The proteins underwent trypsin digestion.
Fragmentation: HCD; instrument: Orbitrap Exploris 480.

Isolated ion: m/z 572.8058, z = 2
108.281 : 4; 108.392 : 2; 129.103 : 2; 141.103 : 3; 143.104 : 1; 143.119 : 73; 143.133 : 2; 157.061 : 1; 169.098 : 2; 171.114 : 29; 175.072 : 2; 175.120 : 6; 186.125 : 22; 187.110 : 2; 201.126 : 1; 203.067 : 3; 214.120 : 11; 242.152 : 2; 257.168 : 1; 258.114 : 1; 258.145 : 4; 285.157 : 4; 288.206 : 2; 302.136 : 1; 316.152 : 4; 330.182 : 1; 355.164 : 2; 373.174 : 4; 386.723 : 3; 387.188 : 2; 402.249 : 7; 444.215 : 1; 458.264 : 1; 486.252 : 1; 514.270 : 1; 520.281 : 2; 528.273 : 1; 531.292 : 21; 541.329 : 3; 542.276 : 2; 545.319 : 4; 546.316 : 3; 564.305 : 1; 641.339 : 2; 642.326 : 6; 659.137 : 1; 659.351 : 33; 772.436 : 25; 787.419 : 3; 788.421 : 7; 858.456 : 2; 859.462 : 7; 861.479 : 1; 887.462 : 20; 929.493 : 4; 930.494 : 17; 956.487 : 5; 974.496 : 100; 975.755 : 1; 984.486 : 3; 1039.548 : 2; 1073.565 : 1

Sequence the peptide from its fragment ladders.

In neutral form, the 2+ precursor at m/z 572.8058 has a mass of 1143.597 Da.

The y ions, taken from the C-terminus, build up from water plus a proton (19.018):
y1 175.120: +156.102 = R
y2 288.206: +113.086 = L/I
y3 402.249: +114.043 = N
y4 531.292: +129.043 = E
y5 659.351: +128.059 = Q
y6 772.436: +113.085 = L/I
y7 887.462: +115.026 = D
y8 974.496: +87.034 = S
y9 1073.565: +99.069 = V
Remaining mass between the last y ion and MH+: 71.04 = A

b series read N-terminus first; origin at a proton (1.007):
b2 171.114: +170.107 = maybe A + V, or G + L/I; order not shown
b3 258.145: +87.031 = S
b4 373.174: +115.029 = D

The peptide matched here is AVSDLQENLR; its mass is calculated as 1143.588 Da. The steps do not tell L from I, so the letters chosen there are not shown by the ladders.

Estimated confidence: 0.99
Annotated peaks: 143.119 a2 | 169.098 int VS-H2O | 171.114 b2 | 175.072 int SD-CO | 175.120 y1 | 187.110 int VS | 203.067 int SD | 242.152 int LQ | 258.145 b3 | 288.206 y2 | 302.136 int VSD | 316.152 int SDL | 330.182 y5++ | 355.164 b4-H2O | 373.174 b4 | 386.723 y6++ | 402.249 y3 | 444.215 int SDLQ | 514.270 y4-NH3 | 531.292 y4 | 641.339 y5-H2O | 642.326 y5-NH3 | 659.351 y5 | 772.436 y6 | 887.462 y7 | 956.487 y8-H2O | 974.496 y8 | 1073.565 y9